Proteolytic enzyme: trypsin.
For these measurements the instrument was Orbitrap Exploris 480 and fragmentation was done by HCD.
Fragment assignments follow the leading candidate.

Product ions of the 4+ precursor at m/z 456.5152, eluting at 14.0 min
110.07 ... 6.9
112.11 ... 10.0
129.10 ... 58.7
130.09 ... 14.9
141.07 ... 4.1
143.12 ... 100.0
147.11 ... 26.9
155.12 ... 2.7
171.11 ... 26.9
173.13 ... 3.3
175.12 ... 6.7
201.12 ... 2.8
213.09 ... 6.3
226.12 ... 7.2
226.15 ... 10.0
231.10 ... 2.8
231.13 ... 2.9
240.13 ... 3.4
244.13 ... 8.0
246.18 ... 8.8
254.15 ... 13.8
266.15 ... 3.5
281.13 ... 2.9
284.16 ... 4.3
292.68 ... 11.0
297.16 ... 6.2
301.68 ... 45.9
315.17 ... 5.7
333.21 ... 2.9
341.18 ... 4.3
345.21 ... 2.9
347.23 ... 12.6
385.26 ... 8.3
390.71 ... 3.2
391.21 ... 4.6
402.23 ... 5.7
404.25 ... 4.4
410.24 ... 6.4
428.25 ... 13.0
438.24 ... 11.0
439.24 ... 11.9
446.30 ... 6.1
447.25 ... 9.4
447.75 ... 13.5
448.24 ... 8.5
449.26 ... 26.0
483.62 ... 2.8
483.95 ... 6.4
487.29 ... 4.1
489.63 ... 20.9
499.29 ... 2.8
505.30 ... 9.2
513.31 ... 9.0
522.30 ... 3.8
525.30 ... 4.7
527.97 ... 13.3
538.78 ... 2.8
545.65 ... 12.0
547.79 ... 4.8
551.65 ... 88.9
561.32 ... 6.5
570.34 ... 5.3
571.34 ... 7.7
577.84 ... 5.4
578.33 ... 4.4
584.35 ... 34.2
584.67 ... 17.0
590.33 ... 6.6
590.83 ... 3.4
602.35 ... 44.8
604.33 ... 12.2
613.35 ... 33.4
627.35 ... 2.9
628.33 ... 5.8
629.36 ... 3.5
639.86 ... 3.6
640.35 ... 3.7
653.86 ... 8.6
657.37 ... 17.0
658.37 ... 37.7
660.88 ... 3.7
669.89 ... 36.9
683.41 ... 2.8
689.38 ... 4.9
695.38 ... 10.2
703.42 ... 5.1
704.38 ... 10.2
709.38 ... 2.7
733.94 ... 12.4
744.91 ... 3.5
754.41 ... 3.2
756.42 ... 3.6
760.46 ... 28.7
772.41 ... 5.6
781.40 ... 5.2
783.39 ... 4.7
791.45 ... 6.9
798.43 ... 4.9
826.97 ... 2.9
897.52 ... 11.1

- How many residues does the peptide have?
  18 residues.

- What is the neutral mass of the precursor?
  From (m/z − 1.00728) × 4 we get 1822.032 Da.

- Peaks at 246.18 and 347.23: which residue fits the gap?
  The spacing comes out at 101.05. That corresponds to threonine (T), residue mass 101.05.

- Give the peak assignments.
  {"110.07": "Imm-H", "129.10": "y1-H2O", "130.09": "y1-NH3", "143.12": "a2", "147.11": "y1", "171.11": "b2", "173.13": "internal SI-CO", "201.12": "internal SI", "244.13": "internal DK", "246.18": "y2", "315.17": "internal ADK", "347.23": "y3", "390.71": "b8-H2O++", "391.21": "b8-NH3++", "428.25": "internal ADKL", "446.30": "y4", "449.26": "y9++", "489.63": "y14+++", "513.31": "y10++", "527.97": "y15+++", "551.65": "y16+++", "584.67": "y17+++", "613.35": "y12++", "660.88": "y13-H2O++", "669.89": "y13++", "689.38": "b14++", "733.94": "y14++", "760.46": "y8", "791.45": "y15++", "798.43": "b8", "826.97": "y16++", "897.52": "y9"}

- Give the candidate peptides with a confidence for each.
  AVADKLAEKHGGSIVTVK (confidence 99%)